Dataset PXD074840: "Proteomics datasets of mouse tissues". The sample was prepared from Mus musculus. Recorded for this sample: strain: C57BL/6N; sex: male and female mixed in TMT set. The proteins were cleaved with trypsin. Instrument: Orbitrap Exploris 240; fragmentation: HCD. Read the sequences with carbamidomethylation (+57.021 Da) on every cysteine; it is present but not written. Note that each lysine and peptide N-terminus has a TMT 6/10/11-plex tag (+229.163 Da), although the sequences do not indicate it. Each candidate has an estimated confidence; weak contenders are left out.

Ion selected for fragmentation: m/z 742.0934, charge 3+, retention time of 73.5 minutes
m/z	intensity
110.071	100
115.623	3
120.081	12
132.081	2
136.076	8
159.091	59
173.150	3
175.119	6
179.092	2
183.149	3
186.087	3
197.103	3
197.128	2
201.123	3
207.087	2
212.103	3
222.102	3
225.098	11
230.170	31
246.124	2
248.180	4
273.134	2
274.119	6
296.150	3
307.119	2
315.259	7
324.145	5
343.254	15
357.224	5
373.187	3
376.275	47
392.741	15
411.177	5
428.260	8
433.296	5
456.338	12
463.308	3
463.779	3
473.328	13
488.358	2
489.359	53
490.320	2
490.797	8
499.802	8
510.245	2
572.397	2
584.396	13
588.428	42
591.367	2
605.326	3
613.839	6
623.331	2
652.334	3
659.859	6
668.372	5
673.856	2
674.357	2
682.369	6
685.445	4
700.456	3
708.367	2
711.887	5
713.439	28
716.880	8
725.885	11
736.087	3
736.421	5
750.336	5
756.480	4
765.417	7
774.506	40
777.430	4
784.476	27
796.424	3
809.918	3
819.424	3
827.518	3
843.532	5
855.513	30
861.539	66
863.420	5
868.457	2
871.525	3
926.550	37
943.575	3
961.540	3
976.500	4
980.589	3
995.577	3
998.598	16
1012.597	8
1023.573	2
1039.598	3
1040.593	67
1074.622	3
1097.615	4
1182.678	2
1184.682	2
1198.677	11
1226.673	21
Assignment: LLQEAAANWHSWVIK (firm)
PTMs: only the fixed ones; Formula: C99[13C]8H164N24[15N]2O25; Monoisotopic mass: 2223.2570 Da; Error: +0.6 ppm; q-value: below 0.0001; Source protein: V-type proton ATPase 116 kDa subunit a 4 (Atp6v0a4, Q920R6); Location: 284-298; Neutral mass: 2223.258 Da
Interpreted peaks: {"110.071": "immonium H", "159.091": "immonium W", "186.087": "int AN", "197.103": "int HS-CO", "207.087": "int HS-H2O", "225.098": "int HS", "230.170": "cleaved tag", "246.124": "int SW-CO", "274.119": "int SW", "296.150": "int WH-CO", "315.259": "a1", "324.145": "int WH", "343.254": "b1", "373.187": "int SWV", "376.275": "y1", "411.177": "int WHS", "456.338": "b2", "489.359": "y2", "490.797": "y6-H2O²⁺", "499.802": "y6²⁺", "510.245": "int HSWV", "584.396": "b3", "588.428": "y3", "673.856": "b10-NH3²⁺", "674.357": "b10-NH3²⁺ 13C", "682.369": "b10²⁺", "685.445": "a4", "713.439": "b4", "716.880": "b11-H2O²⁺", "725.885": "b11²⁺", "736.087": "prec-H2O³⁺", "736.421": "prec-NH3³⁺", "756.480": "a5", "774.506": "y4", "784.476": "b5", "809.918": "b12-H2O²⁺", "827.518": "a6", "843.532": "y5-H2O", "855.513": "b6", "861.539": "y5", "868.457": "b13²⁺", "926.550": "b7", "980.589": "y6-H2O", "998.598": "y6", "1012.597": "a8", "1023.573": "b8-NH3", "1040.593": "b8", "1184.682": "y7", "1198.677": "a9", "1226.673": "b9"}